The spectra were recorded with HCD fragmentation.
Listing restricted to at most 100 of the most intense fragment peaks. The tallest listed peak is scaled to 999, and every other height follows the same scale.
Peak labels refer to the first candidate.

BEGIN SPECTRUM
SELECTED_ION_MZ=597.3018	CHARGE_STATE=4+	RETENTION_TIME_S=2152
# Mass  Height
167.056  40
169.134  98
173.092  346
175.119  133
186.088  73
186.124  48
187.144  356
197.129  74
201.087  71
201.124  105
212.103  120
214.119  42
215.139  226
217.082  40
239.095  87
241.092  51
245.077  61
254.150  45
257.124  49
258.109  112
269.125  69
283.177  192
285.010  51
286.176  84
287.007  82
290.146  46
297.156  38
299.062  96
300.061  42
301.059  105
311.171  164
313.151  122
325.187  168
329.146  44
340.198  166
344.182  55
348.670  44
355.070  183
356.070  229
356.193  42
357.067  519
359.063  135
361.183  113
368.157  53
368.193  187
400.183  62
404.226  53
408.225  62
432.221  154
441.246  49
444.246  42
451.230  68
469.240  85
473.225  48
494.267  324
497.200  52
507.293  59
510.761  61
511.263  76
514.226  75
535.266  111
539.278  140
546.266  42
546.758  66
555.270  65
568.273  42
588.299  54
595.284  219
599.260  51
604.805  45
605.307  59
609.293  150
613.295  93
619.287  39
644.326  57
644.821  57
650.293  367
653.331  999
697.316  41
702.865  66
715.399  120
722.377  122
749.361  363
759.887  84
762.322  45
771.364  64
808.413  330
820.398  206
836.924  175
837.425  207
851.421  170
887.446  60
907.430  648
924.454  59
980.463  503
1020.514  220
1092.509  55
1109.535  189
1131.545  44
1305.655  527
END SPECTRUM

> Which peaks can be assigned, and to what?
546.266 y(5), 837.425 y(7) +KY, 924.454 y(8) +S, 1109.535 y(10) +QG, 555.270 y(10) 2+, 604.805 y(11) 2+ +V, 1305.655 y(12) +P, 653.331 y(12) 2+, 702.865 y(13) 2+ +V, 759.887 y(15) 2+ +GG, 808.413 y(16) 2+ +P, 539.278 y(16) 3+, 836.924 y(17) 2+ +G, 887.446 y(18) 2+ +T, 258.109 b(3) +GAE, 329.146 b(4) +A, 400.183 b(5) +A, 514.226 b(6) +N, 613.295 b(7) +V, 771.364 b(9) +TG, 820.398 y(7)-NH3, 1092.509 y(10)-NH3, 546.758 y(10)-NH3 2+, 644.326 y(12)-H2O 2+, 644.821 y(12)-NH3 2+, 722.377 y(14)-H2O 2+, 1020.514 y(21)-H2O 2+, 497.200 b(6)-NH3, 595.284 b(7)-H2O, 697.316 b(8)-NH3, 907.430 b(11)-H2O, 212.103 internal GPG, 214.119 internal GGV, 254.150 internal GVP, 257.124 internal AAN, 269.125 internal GPGG, 311.171 internal PGGV, 313.151 internal TGPG, 325.187 internal PVQ, 356.193 internal AANV, 408.225 internal PGGVP, 469.240 internal PVQGS, 507.293 internal PGGVPV, 605.307 y(11) 2+ iso1

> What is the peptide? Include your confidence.
GAEAANVTGPGGVPVQGSKYAADRN
Estimated probability: 0.99
Close rivals: none in contention

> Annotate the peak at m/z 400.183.
The peak at m/z 400.183 is b(5): the first 5 residues (GAEAA), charge 1+.

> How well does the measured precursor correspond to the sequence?
The calculated m/z is 597.2991, so the error is +4.5 ppm.